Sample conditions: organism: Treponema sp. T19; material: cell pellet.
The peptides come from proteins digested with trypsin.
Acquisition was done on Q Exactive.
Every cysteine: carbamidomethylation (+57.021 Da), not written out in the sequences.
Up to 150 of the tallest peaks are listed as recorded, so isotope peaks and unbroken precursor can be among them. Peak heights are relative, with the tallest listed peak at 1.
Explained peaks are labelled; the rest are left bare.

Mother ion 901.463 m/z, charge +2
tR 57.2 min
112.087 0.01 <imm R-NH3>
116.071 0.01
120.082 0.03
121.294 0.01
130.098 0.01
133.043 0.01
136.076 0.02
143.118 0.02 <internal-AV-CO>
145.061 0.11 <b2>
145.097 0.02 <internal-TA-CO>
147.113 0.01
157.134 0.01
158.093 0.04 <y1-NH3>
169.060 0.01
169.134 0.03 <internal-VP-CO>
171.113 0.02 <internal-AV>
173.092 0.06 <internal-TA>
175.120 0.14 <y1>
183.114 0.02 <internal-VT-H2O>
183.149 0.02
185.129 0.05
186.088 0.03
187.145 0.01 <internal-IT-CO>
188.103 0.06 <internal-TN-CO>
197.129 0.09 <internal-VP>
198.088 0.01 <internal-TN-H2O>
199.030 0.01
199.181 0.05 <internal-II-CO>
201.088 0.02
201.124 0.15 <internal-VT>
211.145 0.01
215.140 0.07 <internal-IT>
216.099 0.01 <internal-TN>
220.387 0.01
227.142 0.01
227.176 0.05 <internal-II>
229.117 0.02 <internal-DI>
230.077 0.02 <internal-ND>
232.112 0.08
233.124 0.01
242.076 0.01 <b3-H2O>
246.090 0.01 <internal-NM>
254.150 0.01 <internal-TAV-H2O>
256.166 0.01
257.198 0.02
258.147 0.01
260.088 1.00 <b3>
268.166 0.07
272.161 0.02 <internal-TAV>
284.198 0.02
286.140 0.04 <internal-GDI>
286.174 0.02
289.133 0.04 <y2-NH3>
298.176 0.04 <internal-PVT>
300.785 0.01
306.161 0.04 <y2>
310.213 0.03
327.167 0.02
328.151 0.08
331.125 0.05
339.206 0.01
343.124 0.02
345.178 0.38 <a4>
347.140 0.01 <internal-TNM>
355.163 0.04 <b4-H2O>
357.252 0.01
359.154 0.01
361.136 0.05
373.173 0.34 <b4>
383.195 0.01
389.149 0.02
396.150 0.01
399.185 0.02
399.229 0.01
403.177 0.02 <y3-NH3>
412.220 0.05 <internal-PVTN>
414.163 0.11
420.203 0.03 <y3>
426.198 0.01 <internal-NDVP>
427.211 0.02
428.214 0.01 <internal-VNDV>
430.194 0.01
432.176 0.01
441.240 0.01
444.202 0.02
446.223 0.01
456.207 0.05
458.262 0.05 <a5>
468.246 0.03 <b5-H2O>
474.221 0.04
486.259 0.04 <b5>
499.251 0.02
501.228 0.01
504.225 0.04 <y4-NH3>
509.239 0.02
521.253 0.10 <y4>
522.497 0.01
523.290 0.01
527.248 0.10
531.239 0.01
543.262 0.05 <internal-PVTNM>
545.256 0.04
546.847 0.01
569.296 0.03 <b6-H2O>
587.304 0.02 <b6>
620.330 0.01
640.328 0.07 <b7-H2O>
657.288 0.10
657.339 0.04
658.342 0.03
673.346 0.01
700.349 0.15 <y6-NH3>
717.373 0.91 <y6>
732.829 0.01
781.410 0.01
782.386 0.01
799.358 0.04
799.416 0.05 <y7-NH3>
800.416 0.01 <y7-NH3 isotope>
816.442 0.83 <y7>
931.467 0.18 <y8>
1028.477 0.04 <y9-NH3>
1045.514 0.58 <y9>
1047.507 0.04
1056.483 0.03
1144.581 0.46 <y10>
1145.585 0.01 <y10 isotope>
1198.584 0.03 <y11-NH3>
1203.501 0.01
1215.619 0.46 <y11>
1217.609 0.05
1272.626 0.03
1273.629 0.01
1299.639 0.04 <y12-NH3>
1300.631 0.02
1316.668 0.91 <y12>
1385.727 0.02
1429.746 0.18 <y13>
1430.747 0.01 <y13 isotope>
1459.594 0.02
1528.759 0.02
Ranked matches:
* SGDIITAVNDVPVTNMR (very strong)
PTMs: none
Chemical formula: C75H128N22O27S
Cleavages seen: 14 of 16
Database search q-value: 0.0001
Observed mass: 1800.911 Da